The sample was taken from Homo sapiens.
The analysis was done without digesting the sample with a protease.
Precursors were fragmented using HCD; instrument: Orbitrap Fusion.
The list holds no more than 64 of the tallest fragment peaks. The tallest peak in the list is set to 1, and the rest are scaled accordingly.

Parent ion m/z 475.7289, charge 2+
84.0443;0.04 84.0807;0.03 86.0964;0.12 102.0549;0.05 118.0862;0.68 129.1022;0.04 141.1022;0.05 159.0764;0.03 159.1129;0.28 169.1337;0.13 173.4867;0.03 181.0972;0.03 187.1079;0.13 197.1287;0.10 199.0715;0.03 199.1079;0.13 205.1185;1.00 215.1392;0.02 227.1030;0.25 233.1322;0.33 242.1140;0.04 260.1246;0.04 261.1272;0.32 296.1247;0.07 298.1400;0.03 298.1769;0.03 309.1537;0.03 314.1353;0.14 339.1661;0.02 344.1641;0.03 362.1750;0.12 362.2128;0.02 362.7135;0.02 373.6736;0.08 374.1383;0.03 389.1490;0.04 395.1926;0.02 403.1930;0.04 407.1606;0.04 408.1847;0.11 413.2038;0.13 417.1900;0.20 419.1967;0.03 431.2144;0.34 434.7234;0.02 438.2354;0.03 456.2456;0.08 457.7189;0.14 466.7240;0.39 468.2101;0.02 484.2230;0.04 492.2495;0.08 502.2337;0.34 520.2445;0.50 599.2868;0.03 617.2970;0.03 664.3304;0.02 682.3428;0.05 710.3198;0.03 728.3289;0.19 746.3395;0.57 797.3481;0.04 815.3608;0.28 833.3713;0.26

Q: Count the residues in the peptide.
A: The peptide has 9 residues.

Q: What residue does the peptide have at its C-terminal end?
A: It is valine (V).

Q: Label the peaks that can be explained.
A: 84.0443 (imm E-H2O); 86.0964 (imm L/I); 102.0549 (imm E); 118.0862 (y1); 159.0764 (int(TG)); 181.0972 (int(TP-H2O)); 187.1079 (y2-H2O); 197.1287 (b2-CH4SO); 199.1079 (int(TP)); 205.1185 (y2); 215.1392 (int(LT)); 227.1030 (int(PE)); 233.1322 (a2); 242.1140 (int(TGT-H2O)); 260.1246 (int(TGT)); 261.1272 (b2); 296.1247 (int(PES-H2O)); 298.1769 (b3-CH4SO); 314.1353 (int(PES)); 344.1641 (b3-H2O); 362.1750 (b3); 413.2038 (y4-H2O); 419.1967 (b4); 431.2144 (y4); 456.2456 (b5-CH4SO); 466.7240 (precursor-H2O^2); 492.2495 (a5); 502.2337 (b5-H2O); 520.2445 (b5); 599.2868 (b6-H2O); 617.2970 (b6); 682.3428 (b7-CH4SO); 728.3289 (b7-H2O); 746.3395 (b7); 815.3608 (b8-H2O); 833.3713 (b8)

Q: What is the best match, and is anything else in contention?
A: M(+15.99)LTGTPESV (prob. 99%)

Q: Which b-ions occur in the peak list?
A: b2, b3, b4, b5, b6, b7 and b8.